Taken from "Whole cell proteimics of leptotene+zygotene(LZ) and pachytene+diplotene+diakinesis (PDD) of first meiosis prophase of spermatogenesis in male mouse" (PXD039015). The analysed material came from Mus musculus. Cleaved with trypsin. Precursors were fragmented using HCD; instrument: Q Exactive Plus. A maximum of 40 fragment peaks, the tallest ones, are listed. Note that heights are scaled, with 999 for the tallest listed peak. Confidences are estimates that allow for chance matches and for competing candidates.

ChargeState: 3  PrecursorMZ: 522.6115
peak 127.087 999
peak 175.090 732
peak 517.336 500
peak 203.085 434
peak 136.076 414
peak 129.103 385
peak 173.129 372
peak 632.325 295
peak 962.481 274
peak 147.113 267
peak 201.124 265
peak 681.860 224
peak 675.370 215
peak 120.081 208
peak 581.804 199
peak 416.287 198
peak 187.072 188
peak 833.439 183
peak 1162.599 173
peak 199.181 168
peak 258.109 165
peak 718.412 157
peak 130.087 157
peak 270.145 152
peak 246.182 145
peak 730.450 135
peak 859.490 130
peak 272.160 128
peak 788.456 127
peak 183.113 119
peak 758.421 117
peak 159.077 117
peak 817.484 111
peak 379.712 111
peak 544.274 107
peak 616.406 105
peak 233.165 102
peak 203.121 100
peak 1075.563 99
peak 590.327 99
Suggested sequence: SNDKVYENVTGLVK, probability 0.99
Chemical formula: C68H112N18O24
Precursor mass error: +1.9 ppm
Backbone bonds with an ion: 8 of 13
From protein: Focal adhesion kinase 1 (Ptk2, P34152)
Residues: 920-933
Taxon: Mus musculus
Precursor neutral mass: 1564.813 Da
Residues the ladder does not order: S1-V5, G11-L12
What each peak is:
peak 127.087 999 ?
peak 175.090 732 ?
peak 517.336 500 y(5)
peak 203.085 434 ?
peak 136.076 414 Y immonium
peak 129.103 385 y(1)-H2O
peak 173.129 372 ?
peak 632.325 295 ?
peak 962.481 274 ?
peak 147.113 267 y(1)
peak 201.124 265 ?
peak 681.860 224 ?
peak 675.370 215 ?
peak 120.081 208 ?
peak 581.804 199 ?
peak 416.287 198 y(4)
peak 187.072 188 ?
peak 833.439 183 ?
peak 1162.599 173 ?
peak 199.181 168 ?
peak 258.109 165 ?
peak 718.412 157 ?
peak 130.087 157 y(1)-NH3
peak 270.145 152 ?
peak 246.182 145 y(2)
peak 730.450 135 y(7)
peak 859.490 130 y(8)
peak 272.160 128 internal-TGL
peak 788.456 127 ?
peak 183.113 119 ?
peak 758.421 117 ?
peak 159.077 117 ?
peak 817.484 111 ?
peak 379.712 111 ?
peak 544.274 107 b(5)
peak 616.406 105 y(6)
peak 233.165 102 ?
peak 203.121 100 ?
peak 1075.563 99 ?
peak 590.327 99 ?